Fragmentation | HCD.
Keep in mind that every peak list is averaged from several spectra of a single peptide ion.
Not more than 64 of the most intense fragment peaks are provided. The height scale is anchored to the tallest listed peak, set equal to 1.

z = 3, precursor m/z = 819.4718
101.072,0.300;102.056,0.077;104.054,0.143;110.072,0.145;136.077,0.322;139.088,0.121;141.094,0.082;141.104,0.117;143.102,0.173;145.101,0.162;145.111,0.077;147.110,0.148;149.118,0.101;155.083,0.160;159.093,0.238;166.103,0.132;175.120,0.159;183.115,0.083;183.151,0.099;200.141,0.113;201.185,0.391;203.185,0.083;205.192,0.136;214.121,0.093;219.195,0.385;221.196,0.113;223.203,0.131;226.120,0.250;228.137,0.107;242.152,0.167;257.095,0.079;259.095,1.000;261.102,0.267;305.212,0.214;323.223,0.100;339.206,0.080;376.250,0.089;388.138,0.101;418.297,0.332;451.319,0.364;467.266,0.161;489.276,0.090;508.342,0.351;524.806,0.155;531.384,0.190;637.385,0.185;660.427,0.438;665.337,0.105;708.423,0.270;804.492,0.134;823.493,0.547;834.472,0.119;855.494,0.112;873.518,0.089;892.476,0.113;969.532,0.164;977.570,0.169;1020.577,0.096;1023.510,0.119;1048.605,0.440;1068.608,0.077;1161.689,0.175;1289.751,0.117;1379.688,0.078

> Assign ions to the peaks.
y1 451.319; y2 508.342; y3 637.385; y4 708.423; y5 855.494; y6 969.532; y7 1068.608; b1 418.297; b2 531.384; b3 660.427; b4 823.493; b6 977.570; b7 1048.605; b8 1161.689; b9 1289.751; int. PGA 226.120; int. GAL 242.152; int. PGAL 339.206; int. PGALQ 467.266; imm. Q 101.072; imm. E 102.056; imm. Y 136.077; cleaved tag 305.212

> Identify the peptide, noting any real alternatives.
[+304.2054]-LIEYPGALQVVNFAEGK[+304.2054], probability 0.99

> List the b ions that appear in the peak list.
b1, b2, b3, b4, b6, b7, b8 and b9.

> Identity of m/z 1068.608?
That peak, m/z 1068.608, is y7: the last 7 residues (VNFAEGK), charge 1+.